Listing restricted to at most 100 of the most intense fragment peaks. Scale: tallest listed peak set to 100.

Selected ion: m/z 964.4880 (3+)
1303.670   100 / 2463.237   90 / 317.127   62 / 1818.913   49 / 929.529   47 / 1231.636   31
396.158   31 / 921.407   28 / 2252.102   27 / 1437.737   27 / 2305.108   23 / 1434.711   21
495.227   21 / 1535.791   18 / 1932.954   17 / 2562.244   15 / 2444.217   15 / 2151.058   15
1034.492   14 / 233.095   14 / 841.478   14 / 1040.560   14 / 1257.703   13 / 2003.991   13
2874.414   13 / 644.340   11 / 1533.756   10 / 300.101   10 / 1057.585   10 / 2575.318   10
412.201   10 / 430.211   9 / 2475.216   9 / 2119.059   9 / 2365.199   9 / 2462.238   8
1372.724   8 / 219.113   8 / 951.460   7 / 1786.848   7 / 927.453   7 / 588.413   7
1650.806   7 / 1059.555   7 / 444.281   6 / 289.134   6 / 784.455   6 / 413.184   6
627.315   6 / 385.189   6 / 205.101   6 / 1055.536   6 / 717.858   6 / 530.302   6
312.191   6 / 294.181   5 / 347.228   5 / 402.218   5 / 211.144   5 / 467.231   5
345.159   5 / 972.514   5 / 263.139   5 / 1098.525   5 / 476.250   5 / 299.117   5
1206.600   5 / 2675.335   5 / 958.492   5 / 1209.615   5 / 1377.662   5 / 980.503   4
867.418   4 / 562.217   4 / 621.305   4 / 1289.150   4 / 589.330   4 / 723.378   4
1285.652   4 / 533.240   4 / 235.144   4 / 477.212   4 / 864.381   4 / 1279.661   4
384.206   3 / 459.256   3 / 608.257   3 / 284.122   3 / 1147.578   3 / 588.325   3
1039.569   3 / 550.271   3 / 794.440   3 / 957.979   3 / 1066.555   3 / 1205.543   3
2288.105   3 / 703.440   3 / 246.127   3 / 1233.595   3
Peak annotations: {"317.127": "b3", "1818.913": "y16", "929.529": "y8", "1231.636": "y22++", "2252.102": "y20", "1535.791": "y13", "1932.954": "y17", "2444.217": "y22-H2O", "2151.058": "y19", "1040.560": "y9-NH3", "1257.703": "y11", "2003.991": "y18", "644.340": "internal PLTFAN", "300.101": "b3-NH3", "1057.585": "y9", "2575.318": "y23", "412.201": "b4-H2O", "430.211": "b4", "2365.199": "y21", "2462.238": "y22", "1372.724": "y12", "219.113": "internal FA", "588.413": "y5", "1650.806": "y14", "289.134": "a3", "413.184": "b4-NH3", "1055.536": "b10-H2O", "312.191": "internal PLT", "294.181": "internal PLT-H2O", "347.228": "y3", "402.218": "a4", "211.144": "internal LP", "299.117": "b3-H2O", "958.492": "prec-H2O+++", "562.217": "internal PADYD", "723.378": "b7-H2O", "1279.661": "y23-NH3++", "284.122": "internal PAD", "1039.569": "y9-H2O", "957.979": "y17-H2O++", "703.440": "y6"}
Sequence: QGMLPLTFANPADYDSIQPEDKLSLK
Estimated probability: 99%
Chemical formula: C129H203N31O42S; Share of listed intensity explained: 44%; Backbone bonds with an ion: 17 of 25; Protein match: aconitate hydratase (NEMVEDRAFT_v1g179073, A7RKR4); Order taken from the database: Q1-M3, P11-A12, S16-I17, P19-E20, K22-L23, S24-K26

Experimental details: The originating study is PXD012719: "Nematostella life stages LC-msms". Taxonomy: Nematostella vectensis. The enzyme used for digestion was trypsin. Instrument for these spectra: Q Exactive. Peaks come from MaxQuant's processed lists, in which most multiply charged fragments are given as 1+.